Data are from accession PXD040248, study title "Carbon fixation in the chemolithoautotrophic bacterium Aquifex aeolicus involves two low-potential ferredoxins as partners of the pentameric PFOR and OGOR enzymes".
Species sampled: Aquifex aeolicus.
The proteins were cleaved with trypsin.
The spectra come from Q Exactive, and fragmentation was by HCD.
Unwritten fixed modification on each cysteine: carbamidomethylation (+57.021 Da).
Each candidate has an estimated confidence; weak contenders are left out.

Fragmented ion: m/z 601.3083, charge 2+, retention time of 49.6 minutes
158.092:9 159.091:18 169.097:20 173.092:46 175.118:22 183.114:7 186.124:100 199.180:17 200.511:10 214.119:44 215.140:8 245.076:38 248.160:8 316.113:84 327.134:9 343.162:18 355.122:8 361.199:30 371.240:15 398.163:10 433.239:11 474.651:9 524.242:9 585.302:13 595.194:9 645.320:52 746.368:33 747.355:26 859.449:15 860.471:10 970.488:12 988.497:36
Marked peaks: a(2) = 186.124; y(6) = 645.320; internal AT = 173.092; b(2) = 214.119; y(9) = 988.497; y(7) = 746.368; b(3) = 343.162; y(8) = 859.449; y(9)-H2O = 970.488; y(4) = 433.239; internal LT = 215.140; y(2) = 248.160
Candidates:
#1 NVELTPDNATK (prob. 99%)
Mods: none
Share of listed intensity explained: 51%
Bond coverage: 6 of 10
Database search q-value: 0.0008
Organism: Aquifex aeolicus
Measured neutral mass: 1200.602 Da
Order taken from the database: N1-V2, P6-D7, N8-A9, T10-K11